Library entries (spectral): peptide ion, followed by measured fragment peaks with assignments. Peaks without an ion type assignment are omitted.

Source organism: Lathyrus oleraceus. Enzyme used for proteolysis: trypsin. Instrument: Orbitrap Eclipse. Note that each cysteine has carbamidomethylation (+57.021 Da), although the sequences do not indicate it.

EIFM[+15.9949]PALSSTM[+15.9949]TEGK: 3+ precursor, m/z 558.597
120.081 = 0.658 "imm F"
129.102 = 0.186 "y1-H2O"
130.086 = 0.103 "y1-NH3"
141.102 = 0.156 "int(PA-CO)"
147.113 = 0.131 "y1"
169.097 = 0.176 "int(PA)"
204.134 = 0.317 "y2"
215.139 = 0.506 "a2"
225.123 = 0.082 "b2-H2O"
243.134 = 0.112 "b2"
245.096 = 0.122 "int(M[+15.9949]P)"
282.182 = 0.083 "int(PAL)"
295.112 = 0.274 "int(FM[+15.9949])"
315.167 = 0.105 "y3-H2O"
333.178 = 0.106 "y3"
369.214 = 0.117 "int(PALS)"
372.192 = 0.520 "b3-H2O"
390.203 = 0.203 "b3"
416.211 = 0.088 "y4-H2O"
434.225 = 0.323 "y4"
463.202 = 0.214 "int(FM[+15.9949]PA)"
517.263 = 0.129 "y5-CH4SO"
519.228 = 1.000 "b4-H2O"
537.239 = 0.627 "b4"
560.273 = 0.083 "y11-H2O^2"
569.277 = 0.105 "y11^2"
581.261 = 0.307 "y5"
616.281 = 0.169 "b5-H2O"
618.310 = 0.171 "y6-CH4SO"
634.292 = 0.139 "b5"
641.330 = 0.102 "b6-CH4SO"
682.309 = 0.410 "y6"
687.320 = 0.195 "b6-H2O"
705.335 = 0.443 "b6"
769.340 = 0.481 "y7"
792.374 = 0.486 "y8-CH4SO"
838.362 = 0.097 "y8-H2O"
856.372 = 0.979 "y8"
905.457 = 0.333 "y9-CH4SO"
969.456 = 0.507 "y9"
1137.544 = 0.145 "y11"
How sure: 0.99

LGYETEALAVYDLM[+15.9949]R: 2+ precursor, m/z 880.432
136.075 = 0.929 "imm Y"
175.118 = 0.126 "y1"
302.135 = 0.131 "int(TEA)"
334.176 = 0.250 "b3"
350.135 = 0.148 "int(GYE)"
371.240 = 0.191 "y3-CH4SO"
376.151 = 0.066 "int(DLM[+15.9949])"
394.162 = 0.089 "int(YET)"
435.234 = 0.343 "y3"
451.184 = 0.084 "int(GYET)"
463.220 = 0.186 "b4"
486.265 = 0.117 "y4-CH4SO"
546.257 = 0.135 "b5-H2O"
550.265 = 0.219 "y4"
649.330 = 0.333 "y11^2"
675.300 = 0.095 "b6-H2O"
713.330 = 0.555 "y5"
736.352 = 0.067 "a7"
746.337 = 0.178 "b7-H2O"
748.399 = 0.391 "y6-CH4SO"
764.348 = 0.191 "b7"
812.398 = 0.546 "y6"
819.436 = 0.756 "y7-CH4SO"
859.424 = 0.076 "b8-H2O"
871.927 = 0.069 "prec-NH3^2"
883.435 = 0.908 "y7"
884.438 = 1.000 "y7+i"
932.521 = 0.423 "y8-CH4SO"
996.519 = 0.464 "y8"
1003.558 = 0.453 "y9-CH4SO"
1067.556 = 0.400 "y9"
1132.602 = 0.212 "y10-CH4SO"
1196.598 = 0.224 "y10"
1233.648 = 0.218 "y11-CH4SO"
1297.649 = 0.228 "y11"
How sure: 0.99